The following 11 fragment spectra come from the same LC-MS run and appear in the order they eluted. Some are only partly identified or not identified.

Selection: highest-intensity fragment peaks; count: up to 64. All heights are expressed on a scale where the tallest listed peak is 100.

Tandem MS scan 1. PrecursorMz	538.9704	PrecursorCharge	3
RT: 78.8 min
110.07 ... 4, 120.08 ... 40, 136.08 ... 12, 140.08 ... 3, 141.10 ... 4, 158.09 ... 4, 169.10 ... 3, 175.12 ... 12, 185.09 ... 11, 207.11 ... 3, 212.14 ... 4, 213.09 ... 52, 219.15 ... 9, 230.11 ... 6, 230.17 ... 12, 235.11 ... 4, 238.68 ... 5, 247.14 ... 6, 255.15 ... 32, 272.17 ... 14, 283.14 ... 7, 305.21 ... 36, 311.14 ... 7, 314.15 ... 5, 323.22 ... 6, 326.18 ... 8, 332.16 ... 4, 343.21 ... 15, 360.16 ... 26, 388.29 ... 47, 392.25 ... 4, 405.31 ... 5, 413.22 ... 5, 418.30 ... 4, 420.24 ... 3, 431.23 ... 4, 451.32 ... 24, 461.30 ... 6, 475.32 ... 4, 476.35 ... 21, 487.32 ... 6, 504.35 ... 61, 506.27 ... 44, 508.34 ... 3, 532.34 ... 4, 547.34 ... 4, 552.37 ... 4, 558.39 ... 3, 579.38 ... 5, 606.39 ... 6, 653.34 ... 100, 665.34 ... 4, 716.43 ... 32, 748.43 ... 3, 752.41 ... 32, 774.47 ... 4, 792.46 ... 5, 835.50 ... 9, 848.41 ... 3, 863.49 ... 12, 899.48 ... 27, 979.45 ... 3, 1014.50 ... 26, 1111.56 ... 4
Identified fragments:
- 120.08: F immonium
- 136.08: Y immonium
- 141.10: internal AP-CO
- 158.09: y1-NH3
- 169.10: internal AP
- 175.12: y1
- 185.09: internal PD-CO
- 207.11: internal YA-CO
- 213.09: internal PD
- 219.15: internal FV-CO
- 235.11: internal YA
- 247.14: internal FV
- 255.15: y2-NH3
- 272.17: y2
- 283.14: internal FY-CO
- 305.21: intact tag
- 311.14: internal FY
- 326.18: y3-NH3
- 332.16: internal YAP
- 343.21: y3
- 360.16: internal PDF
- 405.31: a1
- 476.35: a2
- 487.32: b2-NH3
- 504.35: b2
- 506.27: y4
- 653.34: y5
- 716.43: b4
- 752.41: y6
- 835.50: a5
- 863.49: b5
- 899.48: y7
- 1014.50: y8
- 1111.56: y9
Match: K[+304.2071]APDFVFYAPR
Probability: 85%
Alternatives: [+304.2071]-KAPDFVFYAPR (confidence 15%)
The peaks do not settle the modification site.
PTMs: a TMTpro tag on K1 | Residues the ladder does not order: K1-A2

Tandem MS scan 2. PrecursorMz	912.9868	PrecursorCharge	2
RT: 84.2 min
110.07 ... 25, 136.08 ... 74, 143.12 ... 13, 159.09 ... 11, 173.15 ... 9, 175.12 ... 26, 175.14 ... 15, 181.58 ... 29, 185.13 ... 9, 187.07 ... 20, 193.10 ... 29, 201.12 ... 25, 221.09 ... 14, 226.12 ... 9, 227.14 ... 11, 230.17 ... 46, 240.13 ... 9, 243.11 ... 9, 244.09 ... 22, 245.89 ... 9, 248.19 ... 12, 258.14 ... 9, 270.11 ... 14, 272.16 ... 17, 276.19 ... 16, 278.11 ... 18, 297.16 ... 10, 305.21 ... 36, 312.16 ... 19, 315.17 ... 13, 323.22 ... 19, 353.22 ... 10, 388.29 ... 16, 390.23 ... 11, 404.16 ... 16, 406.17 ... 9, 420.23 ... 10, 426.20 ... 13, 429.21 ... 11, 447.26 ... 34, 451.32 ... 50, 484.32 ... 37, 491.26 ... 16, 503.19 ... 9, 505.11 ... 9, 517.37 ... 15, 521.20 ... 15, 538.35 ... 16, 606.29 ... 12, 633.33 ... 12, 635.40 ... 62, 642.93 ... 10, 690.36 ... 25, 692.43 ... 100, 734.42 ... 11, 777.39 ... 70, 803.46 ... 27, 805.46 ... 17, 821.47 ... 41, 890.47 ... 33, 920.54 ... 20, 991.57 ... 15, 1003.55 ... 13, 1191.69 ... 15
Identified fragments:
- 136.08: Y immonium
- 187.07: b2
- 240.13: internal GIS-H2O
- 244.09: b3
- 258.14: internal GIS
- 272.16: internal SLA
- 278.11: internal GYG
- 305.21: intact tag
- 315.17: internal GGIS
- 451.32: y1
- 503.19: b6-H2O
- 521.20: b6
- 538.35: y2
- 635.40: y3
- 692.43: y4
- 803.46: y5-H2O
- 821.47: y5
- 920.54: y6
- 991.57: y7
- 1191.69: y9
Match: DAGYGGISLAVEGPSK[+304.2071]
Probability: 99%
PTMs: a TMTpro tag on K16 | Residues the ladder does not order: D1-A2, Y4-G6, S8-L9

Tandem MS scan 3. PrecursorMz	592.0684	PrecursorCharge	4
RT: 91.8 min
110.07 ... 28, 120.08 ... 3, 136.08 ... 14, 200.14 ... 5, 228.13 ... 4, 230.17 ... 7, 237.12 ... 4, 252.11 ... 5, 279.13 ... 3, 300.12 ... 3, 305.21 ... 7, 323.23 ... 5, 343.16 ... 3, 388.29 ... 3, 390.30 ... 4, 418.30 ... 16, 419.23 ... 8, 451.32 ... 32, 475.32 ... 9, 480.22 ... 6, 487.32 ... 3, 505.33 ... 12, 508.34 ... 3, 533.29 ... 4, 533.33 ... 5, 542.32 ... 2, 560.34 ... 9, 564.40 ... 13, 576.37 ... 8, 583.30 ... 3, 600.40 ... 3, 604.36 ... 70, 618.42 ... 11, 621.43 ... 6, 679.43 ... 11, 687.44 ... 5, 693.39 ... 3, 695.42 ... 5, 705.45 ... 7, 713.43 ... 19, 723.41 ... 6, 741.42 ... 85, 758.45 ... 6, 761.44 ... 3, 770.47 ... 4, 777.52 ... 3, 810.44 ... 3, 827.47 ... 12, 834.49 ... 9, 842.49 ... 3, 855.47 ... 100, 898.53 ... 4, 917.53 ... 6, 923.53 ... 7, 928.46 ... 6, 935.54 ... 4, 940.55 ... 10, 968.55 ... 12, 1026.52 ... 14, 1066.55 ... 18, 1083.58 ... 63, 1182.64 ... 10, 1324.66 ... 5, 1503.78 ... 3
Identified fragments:
- 110.07: H immonium
- 305.21: intact tag
- 390.30: a1
- 418.30: b1
- 451.32: y1
- 505.33: a2
- 508.34: y2
- 533.33: b2
- 618.42: a3
- 761.44: b4
- 1324.66: b9
- 1503.78: y11
Match: [+304.2071]-LDIDTPDIDIHGPEGK[+304.2071] plus a sodium ion in place of a proton (+21.982 Da), site not determined
Probability: 40%
Alternatives: something unlisted (confidence 60%)

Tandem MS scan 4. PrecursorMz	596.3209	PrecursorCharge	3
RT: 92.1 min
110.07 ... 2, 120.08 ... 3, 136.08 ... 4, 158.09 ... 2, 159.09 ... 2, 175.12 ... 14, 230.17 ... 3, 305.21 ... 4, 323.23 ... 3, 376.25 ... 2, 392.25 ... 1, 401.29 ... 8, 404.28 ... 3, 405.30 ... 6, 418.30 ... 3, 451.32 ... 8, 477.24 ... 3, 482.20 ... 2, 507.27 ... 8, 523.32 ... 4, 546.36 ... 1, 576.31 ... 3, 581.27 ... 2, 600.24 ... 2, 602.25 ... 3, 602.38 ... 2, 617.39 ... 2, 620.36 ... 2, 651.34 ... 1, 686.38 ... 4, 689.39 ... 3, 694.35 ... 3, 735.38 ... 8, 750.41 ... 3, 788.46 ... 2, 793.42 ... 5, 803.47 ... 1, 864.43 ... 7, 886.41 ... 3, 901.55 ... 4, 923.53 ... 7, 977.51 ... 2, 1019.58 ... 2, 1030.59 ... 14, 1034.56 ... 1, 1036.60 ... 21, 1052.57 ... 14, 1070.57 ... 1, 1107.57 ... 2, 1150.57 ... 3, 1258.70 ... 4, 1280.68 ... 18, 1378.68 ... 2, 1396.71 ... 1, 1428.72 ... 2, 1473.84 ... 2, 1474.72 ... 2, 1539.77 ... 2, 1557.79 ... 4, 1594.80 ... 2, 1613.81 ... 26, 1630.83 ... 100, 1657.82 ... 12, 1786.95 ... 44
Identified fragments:
- 158.09: y1-NH3
- 175.12: y1
- 305.21: intact tag
- 392.25: b1
- 477.24: y5
- 507.27: b2
- 576.31: y6
- 620.36: b3
- 689.39: y7
- 735.38: b4
- 788.46: y8
- 886.41: b5
- 901.55: y9
- 1034.56: y10-H2O
- 1052.57: y10
- 1150.57: y11-NH3
- 1280.68: y12
- 1378.68: y13-NH3
- 1786.95: parent
Match: [+304.2071]-SDIDEIVLVGGSTR, carrying a sodium ion in place of a proton (+21.982 Da) at an undetermined site
Probability: 90%

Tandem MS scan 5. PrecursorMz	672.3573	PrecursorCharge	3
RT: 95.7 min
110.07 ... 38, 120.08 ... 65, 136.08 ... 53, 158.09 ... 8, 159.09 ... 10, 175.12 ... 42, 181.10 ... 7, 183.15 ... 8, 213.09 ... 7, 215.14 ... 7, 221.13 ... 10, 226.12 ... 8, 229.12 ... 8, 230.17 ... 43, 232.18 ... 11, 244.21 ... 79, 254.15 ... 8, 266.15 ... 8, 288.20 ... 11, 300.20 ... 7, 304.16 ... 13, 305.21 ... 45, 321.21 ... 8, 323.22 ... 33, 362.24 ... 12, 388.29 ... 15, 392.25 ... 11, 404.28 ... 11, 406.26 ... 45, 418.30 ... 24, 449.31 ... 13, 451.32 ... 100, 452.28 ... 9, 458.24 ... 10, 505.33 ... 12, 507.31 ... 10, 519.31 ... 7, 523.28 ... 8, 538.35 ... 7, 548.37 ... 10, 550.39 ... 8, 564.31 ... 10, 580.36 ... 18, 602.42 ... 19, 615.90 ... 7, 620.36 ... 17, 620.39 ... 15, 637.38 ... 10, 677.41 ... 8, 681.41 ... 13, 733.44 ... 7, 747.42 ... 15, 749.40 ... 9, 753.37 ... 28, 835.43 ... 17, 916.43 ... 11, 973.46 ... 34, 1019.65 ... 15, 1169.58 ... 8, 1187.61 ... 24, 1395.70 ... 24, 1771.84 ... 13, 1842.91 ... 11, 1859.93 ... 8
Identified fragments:
- 120.08: F immonium
- 136.08: Y immonium
- 159.09: W immonium
- 305.21: intact tag
- 451.32: y1
- 523.28: b1
- 580.36: y2
- 681.41: y3
- 753.37: b3
- 916.43: b4
- 973.46: b5
- 1169.58: b7-H2O
Match: [+304.2071]-W[+31.9898]TEYGLTFTEK[+304.2071]
Probability: 90%
PTMs: a TMTpro tag on the N-terminus, dioxidation on W1 and a TMTpro tag on K11 | Residues the ladder does not order: T2-E3, L6-F8

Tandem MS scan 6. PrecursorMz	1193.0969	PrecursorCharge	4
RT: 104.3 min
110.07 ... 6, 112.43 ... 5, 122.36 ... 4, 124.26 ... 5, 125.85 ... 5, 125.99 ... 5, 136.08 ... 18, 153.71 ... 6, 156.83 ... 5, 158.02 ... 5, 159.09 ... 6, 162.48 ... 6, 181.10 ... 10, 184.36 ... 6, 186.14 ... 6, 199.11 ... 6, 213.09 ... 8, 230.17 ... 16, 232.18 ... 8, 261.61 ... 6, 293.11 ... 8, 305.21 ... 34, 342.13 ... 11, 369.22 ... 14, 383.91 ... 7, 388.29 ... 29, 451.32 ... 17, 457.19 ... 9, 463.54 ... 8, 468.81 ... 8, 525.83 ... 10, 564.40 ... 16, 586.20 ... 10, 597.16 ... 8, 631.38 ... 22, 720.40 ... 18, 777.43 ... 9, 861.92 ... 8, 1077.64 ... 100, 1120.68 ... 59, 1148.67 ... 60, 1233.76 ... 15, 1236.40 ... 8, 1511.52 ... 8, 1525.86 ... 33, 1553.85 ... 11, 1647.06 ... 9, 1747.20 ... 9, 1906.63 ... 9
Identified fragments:
- 136.08: Y immonium
- 159.09: W immonium
- 181.10: internal PT-H2O
- 199.11: internal PT
- 213.09: internal PD
- 293.11: internal YE
- 305.21: intact tag
- 342.13: internal PDE
- 369.22: b3++
- 451.32: y1
- 457.19: internal EPTE
- 564.40: y2
- 586.20: internal PDEED
- 631.38: b8++
- 720.40: b3-NH3
- 777.43: b10++
- 861.92: y12++
- 1077.64: b6
- 1120.68: a7
- 1148.67: b7
- 1525.86: a10
- 1553.85: b10
Match: [+304.2071]-RFEIINAIYEPTEEEC[+57.0215]EWK[+304.2071]PDEEDEVSEELK[+304.2071] picked at isotope +1
Probability: 90%
PTMs: a TMTpro tag on the N-terminus, carbamidomethylation on C16, a TMTpro tag on K19 and a TMTpro tag on K31 | Residues the ladder does not order: R1-E3, I4-N6, Y9-E10, P11-K19, P20-E29

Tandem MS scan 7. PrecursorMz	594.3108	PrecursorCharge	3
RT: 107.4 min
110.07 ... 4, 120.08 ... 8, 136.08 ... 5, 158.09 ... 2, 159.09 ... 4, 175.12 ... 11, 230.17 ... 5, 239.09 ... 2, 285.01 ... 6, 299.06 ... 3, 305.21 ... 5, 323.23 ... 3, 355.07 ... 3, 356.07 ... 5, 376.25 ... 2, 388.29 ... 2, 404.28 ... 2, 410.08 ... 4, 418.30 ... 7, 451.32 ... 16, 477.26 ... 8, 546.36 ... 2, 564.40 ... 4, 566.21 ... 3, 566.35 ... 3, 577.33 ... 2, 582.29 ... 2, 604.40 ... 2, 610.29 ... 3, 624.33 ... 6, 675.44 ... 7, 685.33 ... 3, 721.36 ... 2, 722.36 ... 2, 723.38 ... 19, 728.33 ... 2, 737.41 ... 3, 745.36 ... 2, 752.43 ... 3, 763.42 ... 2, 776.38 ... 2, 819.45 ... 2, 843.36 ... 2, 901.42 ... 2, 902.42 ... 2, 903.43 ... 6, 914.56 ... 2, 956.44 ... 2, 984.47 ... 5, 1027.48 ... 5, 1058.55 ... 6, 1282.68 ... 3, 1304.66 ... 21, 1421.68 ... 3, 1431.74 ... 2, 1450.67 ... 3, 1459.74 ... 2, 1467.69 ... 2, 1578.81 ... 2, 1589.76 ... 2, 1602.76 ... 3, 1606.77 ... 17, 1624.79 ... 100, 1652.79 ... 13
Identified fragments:
- 120.08: F immonium
- 158.09: y1-NH3
- 175.12: y1
- 305.21: intact tag
- 477.26: b2
- 610.29: y6
- 624.33: b3
- 723.38: y7
- 737.41: b4
- 843.36: y8-NH3
- 956.44: y9-NH3
- 1027.48: y10-NH3
- 1058.55: b7
- 1304.66: y12
- 1431.74: a12
- 1459.74: b12
Match: [+304.2071]-GDFIALDLGGSSFR and a sodium ion in place of a proton (+21.982 Da), position not fixed by the fragments
Probability: 90%

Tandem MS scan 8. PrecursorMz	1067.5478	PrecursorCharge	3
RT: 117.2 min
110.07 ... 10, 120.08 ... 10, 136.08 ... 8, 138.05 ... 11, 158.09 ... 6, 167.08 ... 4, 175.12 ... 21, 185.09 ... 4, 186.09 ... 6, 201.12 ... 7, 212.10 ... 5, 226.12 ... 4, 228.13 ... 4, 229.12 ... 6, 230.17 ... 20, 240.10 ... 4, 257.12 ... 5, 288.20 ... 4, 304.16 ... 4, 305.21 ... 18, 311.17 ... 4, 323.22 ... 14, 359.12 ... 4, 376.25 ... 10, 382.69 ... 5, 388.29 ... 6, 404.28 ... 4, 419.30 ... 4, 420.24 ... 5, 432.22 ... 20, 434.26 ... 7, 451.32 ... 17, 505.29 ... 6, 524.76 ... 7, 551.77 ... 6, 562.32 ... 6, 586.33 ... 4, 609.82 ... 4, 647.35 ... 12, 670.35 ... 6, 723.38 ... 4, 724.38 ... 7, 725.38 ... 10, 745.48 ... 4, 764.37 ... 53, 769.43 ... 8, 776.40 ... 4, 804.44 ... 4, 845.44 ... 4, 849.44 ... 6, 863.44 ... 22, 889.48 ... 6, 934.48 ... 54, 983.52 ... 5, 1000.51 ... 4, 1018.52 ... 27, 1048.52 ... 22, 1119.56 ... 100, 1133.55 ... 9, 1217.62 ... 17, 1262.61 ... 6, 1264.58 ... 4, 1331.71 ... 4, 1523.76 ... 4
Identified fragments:
- 158.09: y1-NH3
- 175.12: y1
- 304.16: y2
- 305.21: intact tag
- 434.26: b1
- 562.32: b2
- 647.35: y5
- 776.40: y6
- 804.44: b4
- 889.48: y7
- 1000.51: y8-H2O
- 1018.52: y8
- 1133.55: y9
- 1264.58: b8
Match: [+304.2071]-EQELSEEDK[+304.2071]QLQ[+0.9840]DELEMLVER picked at isotope +1
Probability: 50%
Alternatives: [+304.2071]-EQELSEEDK[+304.2071]QLQDELEMLVER picked at isotope +2 (confidence 35%); [+304.2071]-EQELSEEDK[+304.2071]Q[+0.9840]LQDELEMLVER picked at isotope +1 (confidence 5%)
The 1 Da shift has two readings: isotope or deamidation.

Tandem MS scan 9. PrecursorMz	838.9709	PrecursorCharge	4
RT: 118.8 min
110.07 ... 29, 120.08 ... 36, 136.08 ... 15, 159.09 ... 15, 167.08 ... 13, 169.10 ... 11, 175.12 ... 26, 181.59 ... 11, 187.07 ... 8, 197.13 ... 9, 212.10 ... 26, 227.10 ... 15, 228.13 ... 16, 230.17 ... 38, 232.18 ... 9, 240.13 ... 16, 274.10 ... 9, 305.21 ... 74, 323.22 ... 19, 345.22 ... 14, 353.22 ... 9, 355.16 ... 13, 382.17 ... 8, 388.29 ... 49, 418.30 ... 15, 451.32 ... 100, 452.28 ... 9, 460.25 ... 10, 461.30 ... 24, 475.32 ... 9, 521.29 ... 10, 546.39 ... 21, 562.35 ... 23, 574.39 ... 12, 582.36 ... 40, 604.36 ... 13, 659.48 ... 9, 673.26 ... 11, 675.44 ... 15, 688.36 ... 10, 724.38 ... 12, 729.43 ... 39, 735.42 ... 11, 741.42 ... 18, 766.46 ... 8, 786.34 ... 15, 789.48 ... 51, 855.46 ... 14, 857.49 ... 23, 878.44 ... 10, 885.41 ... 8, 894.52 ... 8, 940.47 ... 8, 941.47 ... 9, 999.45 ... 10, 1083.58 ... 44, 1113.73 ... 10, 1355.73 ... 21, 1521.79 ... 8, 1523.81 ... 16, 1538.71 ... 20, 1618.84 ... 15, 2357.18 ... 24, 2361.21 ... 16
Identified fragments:
- 120.08: F immonium
- 228.13: internal GGI
- 240.13: internal PAA
- 274.10: b3
- 305.21: intact tag
- 353.22: internal PAAL
- 451.32: y1
- 452.28: internal PAALV
- 582.36: y2
- 659.48: internal LLK[+304.2071]
- 673.26: b7
- 729.43: y3
- 786.34: b8
- 857.49: y4
- 885.41: b9
- 894.52: y10++
- 999.45: b11
- 1355.73: y9
Match: SGEC[+57.0215]PAALVGGINLLLK[+304.2071]PNTSVQFMK[+304.2071]
Probability: 90%
PTMs: carbamidomethylation on C4, a TMTpro tag on K17 and a TMTpro tag on K26 | Residues the ladder does not order: S1-E3, C4-A7, I12-L16, P18-V22

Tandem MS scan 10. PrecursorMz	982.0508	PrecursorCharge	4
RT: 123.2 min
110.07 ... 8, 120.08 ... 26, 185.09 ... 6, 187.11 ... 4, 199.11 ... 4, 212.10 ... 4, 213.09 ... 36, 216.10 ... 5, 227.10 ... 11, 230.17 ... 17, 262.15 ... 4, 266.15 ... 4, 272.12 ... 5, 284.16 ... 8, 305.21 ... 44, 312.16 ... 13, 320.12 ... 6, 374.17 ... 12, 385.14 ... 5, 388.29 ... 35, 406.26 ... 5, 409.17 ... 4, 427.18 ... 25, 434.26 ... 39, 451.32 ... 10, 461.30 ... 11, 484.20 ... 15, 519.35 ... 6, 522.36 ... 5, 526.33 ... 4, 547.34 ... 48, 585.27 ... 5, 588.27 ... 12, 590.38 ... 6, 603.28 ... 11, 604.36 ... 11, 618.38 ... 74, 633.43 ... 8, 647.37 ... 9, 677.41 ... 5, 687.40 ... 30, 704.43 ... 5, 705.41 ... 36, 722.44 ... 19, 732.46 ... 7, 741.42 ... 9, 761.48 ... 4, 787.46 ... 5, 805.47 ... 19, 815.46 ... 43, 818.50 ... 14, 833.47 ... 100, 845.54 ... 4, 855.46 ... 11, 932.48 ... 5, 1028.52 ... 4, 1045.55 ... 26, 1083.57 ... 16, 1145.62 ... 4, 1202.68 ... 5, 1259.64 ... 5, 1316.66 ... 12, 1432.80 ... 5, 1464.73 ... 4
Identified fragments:
- 120.08: F immonium
- 185.09: internal PD-CO
- 199.11: internal PE-CO
- 213.09: internal PD
- 216.10: internal SQ
- 227.10: internal PE
- 305.21: intact tag
- 312.16: internal PDV
- 320.12: internal DGF
- 374.17: internal PEF
- 406.26: a1
- 427.18: internal PDVD
- 434.26: b1
- 451.32: y1
- 484.20: internal PDVDG
- 519.35: a2
- 522.36: y2
- 547.34: b2
- 588.27: internal PEFVD
- 590.38: a3
- 618.38: b3
- 633.43: internal SLK[+304.2071]
- 677.41: a4
- 687.40: b4-H2O
- 705.41: b4
- 732.46: y4
- 805.47: a5
- 815.46: b5-H2O
- 833.47: b5
- 845.54: y5
- 1028.52: b7-NH3
- 1045.55: b7
- 1259.64: b9
- 1316.66: b10
- 1432.80: y10
Match: [+304.2071]-ELASQPDVDGFLVGGASLK[+304.2071]PEFVDIIN[-17.0265]AK[+304.2071]
Probability: 40%
Alternatives: something unlisted (confidence 60%)

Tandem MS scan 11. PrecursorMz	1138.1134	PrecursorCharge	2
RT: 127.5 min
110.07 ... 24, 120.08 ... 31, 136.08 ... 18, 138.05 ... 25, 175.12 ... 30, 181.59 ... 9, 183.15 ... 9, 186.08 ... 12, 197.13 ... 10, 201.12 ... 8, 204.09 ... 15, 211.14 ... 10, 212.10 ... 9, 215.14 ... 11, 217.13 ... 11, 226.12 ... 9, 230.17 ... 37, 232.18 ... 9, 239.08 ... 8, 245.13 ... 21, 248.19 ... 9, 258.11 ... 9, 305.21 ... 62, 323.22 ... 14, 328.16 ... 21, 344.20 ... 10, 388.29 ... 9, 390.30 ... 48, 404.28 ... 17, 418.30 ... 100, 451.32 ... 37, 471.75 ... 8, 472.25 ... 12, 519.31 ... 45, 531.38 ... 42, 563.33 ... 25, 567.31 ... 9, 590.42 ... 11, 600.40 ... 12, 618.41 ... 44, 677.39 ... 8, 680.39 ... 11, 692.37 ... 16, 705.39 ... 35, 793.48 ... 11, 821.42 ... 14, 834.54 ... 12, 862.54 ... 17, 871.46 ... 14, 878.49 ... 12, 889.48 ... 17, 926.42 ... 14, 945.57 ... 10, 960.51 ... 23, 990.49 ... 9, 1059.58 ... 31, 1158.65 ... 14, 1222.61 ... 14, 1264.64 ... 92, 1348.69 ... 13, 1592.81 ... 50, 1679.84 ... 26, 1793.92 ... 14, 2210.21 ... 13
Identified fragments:
- 120.08: F immonium
- 175.12: y1
- 305.21: intact tag
- 344.20: internal PFV
- 390.30: a1
- 418.30: b1
- 531.38: b2
- 563.33: y4
- 590.42: a3
- 600.40: b3-H2O
- 618.41: b3
- 692.37: y5
- 821.42: y6
- 834.54: a5
- 862.54: b5
- 945.57: b6-CH4SO
- 1348.69: y11-CH4SO
- 1592.81: y13-CH4SO
- 1679.84: y14-CH4SO
Match: [+304.2071]-LLSPFM[+15.9949]PFVTEELFQR picked at isotope +1
Probability: 90%
Alternatives: [+304.2071]-LLSPFMP[+15.9949]FVTEELFQR picked at isotope +1 (confidence 5%)
The peaks do not settle the modification site.
PTMs: a TMTpro tag on the N-terminus and oxidation on M6 | Residues the ladder does not order: P4-F5, M6-T10, L13-Q15

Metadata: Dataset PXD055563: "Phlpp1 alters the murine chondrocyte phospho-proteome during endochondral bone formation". Organism: Mus musculus. The study asks whether the phosphatases Phlpp1 and Phlpp2 regulate endochondral ossification and how their loss changes chondrocyte signaling. Chondrocytes from wild type, Phlpp1-/-, Phlpp2-/- and Phlpp1/2 double knockout mice were profiled by TMTpro-multiplexed total and phospho-proteomics, alongside transcriptomics. The sample: material: chondrocytes; extract: total protein (unenriched); fraction: 08. Digestion of the proteins employed trypsin. Data were collected on Orbitrap Fusion Lumos.